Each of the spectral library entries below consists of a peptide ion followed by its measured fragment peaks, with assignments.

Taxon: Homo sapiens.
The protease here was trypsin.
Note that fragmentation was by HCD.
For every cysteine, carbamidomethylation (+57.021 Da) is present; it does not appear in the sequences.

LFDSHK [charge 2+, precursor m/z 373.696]
110.07 32% <imm H>
120.08 100% <imm F>
129.10 11% <y1-H2O>
130.09 6% <y1-NH3>
138.07 4%
147.11 8% <y1>
156.08 16%
178.13 2%
179.09 4%
195.09 2%
197.10 6% <internal-SH-CO>
207.09 3% <internal-SH-H2O>
208.07 5%
212.12 4%
225.10 46% <internal-SH>
233.17 89% <a2>
240.11 4%
243.11 12%
248.15 6%
260.11 3%
261.16 7% <b2>
263.10 2% <internal-FD>
266.16 30% <y2-H2O>
269.00 3%
278.13 4%
284.17 25% <y2>
285.01 7%
287.01 11%
292.11 6%
294.12 3%
304.10 15%
310.12 1%
312.13 1%
317.15 4% <y5++>
322.12 22% <internal-DSH-H2O>
335.18 3%
336.17 3%
340.13 27% <internal-DSH>
353.19 19% <y3-H2O>
355.07 9%
355.14 4%
357.07 7%
358.07 3%
358.14 14%
371.21 59% <y3>
389.19 1%
423.18 3%
433.18 1%
441.19 12%
442.19 3%
450.21 6%
459.20 17%
468.22 28% <y4-H2O>
469.18 11%
486.23 81% <y4>
487.19 15% <internal-FDSH>
487.24 6%
505.21 14%
554.27 1%
597.28 3%
600.28 1% <b5>
615.29 23% <y5-H2O>
618.29 3%
633.30 95% <y5>
Est. probability: 0.98

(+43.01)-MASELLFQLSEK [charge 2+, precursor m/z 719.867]
101.07 14% <imm Q>
102.06 9% <imm E>
104.05 43% <imm M>
110.07 11%
120.08 28% <imm F>
129.10 18% <y1-H2O>
130.07 7%
130.09 12% <y1-NH3>
136.08 8%
147.06 38% <a1>
147.11 23% <y1>
163.09 7%
175.05 69% <b1>
199.07 14% <internal-SE-H2O>
203.09 8%
216.10 8%
217.08 15% <internal-SE>
217.14 8%
246.09 50% <b2>
258.14 7% <y2-H2O>
260.20 9%
270.11 7%
272.11 8%
276.13 10% <internal-FQ>
315.11 28% <b3-H2O>
330.17 15% <internal-SEL>
333.12 10% <b3>
363.19 39% <y3>
389.22 13% <internal-LFQ>
401.20 8% <internal-ASEL>
444.15 56% <b4-H2O>
456.32 9%
462.17 42% <b4>
476.27 32% <y4>
543.24 8%
551.32 7%
575.25 39% <b5>
587.30 11% <y5-NH3>
604.33 25% <y5>
652.36 12%
666.45 17%
674.27 14%
688.34 13%
739.40 47%
751.40 100% <y6>
754.94 4%
788.44 10%
838.47 38%
860.35 17%
864.48 68% <y7>
929.37 6%
951.55 15%
977.57 50% <y8>
1029.58 10%
1057.43 15%
1075.44 24%
1082.59 7%
1106.61 22% <y9>
1107.60 13%
1108.63 8%
1193.64 26% <y10>
1206.49 17%
1207.48 12%
1264.68 24% <y11>
Est. probability: 0.99

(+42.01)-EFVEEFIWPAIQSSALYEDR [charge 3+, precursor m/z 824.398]
130.07 12%
131.12 4%
136.08 6% <imm Y>
141.10 23% <internal-PA-CO>
144.07 7% <a1>
158.09 4% <y1-NH3>
159.09 100% <imm W>
162.09 5%
169.10 48% <internal-PA>
170.06 5%
175.12 32% <y1>
187.09 8%
201.12 4% <internal-VE-CO>
229.12 9% <internal-VE>
242.15 4% <internal-IQ>
255.11 6%
259.09 23% <internal-EE>
273.12 11%
277.12 9% <internal-EF>
282.18 15% <internal-PAI>
283.11 6%
290.15 14% <y2>
291.13 49% <a2>
301.12 23% <b2-H2O>
319.13 67% <b2>
355.07 6%
355.18 13% <internal-WPA>
358.16 12% <internal-VEE>
372.19 4%
382.18 4%
388.15 6% <internal-EEF-H2O>
390.20 11% <a3>
400.19 18% <b3-H2O>
406.16 21% <internal-EEF>
410.24 11% <internal-PAIQ>
418.20 39% <b3>
419.18 6%
419.21 6%
497.27 4% <internal-PAIQS>
505.23 8% <internal-FVEE>
519.24 7% <a4>
529.23 10% <b4-H2O>
547.24 30% <b4>
582.25 18% <y4>
648.29 4% <a5>
658.27 10% <b5-H2O>
675.34 6% <y12++>
676.28 61% <b5>
695.34 20% <y5>
766.37 17% <y6>
805.34 5% <b6-H2O>
853.41 23% <y7>
936.44 5% <b7>
940.44 63% <y8>
1050.48 7% <y9-H2O>
1051.47 13% <y9-NH3>
1068.50 63% <y9>
1122.52 7% <b8>
1181.58 29% <y10>
1252.62 23% <y11>
1331.66 4% <y12-H2O>
1332.65 5% <y12-NH3>
1349.67 75% <y12>
1535.75 8% <y13>
Est. probability: 0.99